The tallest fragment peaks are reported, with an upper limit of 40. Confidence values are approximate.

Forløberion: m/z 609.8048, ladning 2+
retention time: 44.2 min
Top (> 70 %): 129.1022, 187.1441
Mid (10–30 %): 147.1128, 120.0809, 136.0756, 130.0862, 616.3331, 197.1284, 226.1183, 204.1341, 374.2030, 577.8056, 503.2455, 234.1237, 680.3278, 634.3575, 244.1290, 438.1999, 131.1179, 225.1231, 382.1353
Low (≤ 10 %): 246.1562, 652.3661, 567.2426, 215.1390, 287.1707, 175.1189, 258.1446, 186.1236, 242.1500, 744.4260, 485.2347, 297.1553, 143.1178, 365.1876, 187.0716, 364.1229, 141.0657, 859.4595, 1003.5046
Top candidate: [Gln->pyro-Glu]-QLADKLESM[Oxidation]GK (99%)
Formula: C51H87N13O19S
Theoretical neutral mass: 1217.5962 Da
Error: -0.9 ppm
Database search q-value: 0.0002
Organism: Treponema denticola
Neutral mass: 1217.595 Da
Residues the ladder does not order: Q1-L2, A3-K5, S8-M9
What each peak is:
| m/z | ion |
|---|---|
| 129.1022 | y1-H2O |
| 147.1128 | y1 |
| 130.0862 | y1-NH3 |
| 616.3331 | y6-CH4SO |
| 197.1284 | a2 |
| 204.1341 | y2 |
| 374.2030 | y4-CH4SO |
| 577.8056 | prec-CH4SO++ |
| 503.2455 | y5-CH4SO |
| 680.3278 | y6 |
| 634.3575 | b6-H2O |
| 438.1999 | y4 |
| 225.1231 | b2 |
| 652.3661 | b6 |
| 567.2426 | y5 |
| 287.1707 | y3-CH4SO |
| 186.1236 | y2-H2O |
| 744.4260 | y7-CH4SO |

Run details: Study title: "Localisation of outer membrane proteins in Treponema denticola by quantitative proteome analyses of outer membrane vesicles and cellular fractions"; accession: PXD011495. Sample species: Treponema denticola ATCC 35405. The protease here was trypsin. Instrument | Q Exactive.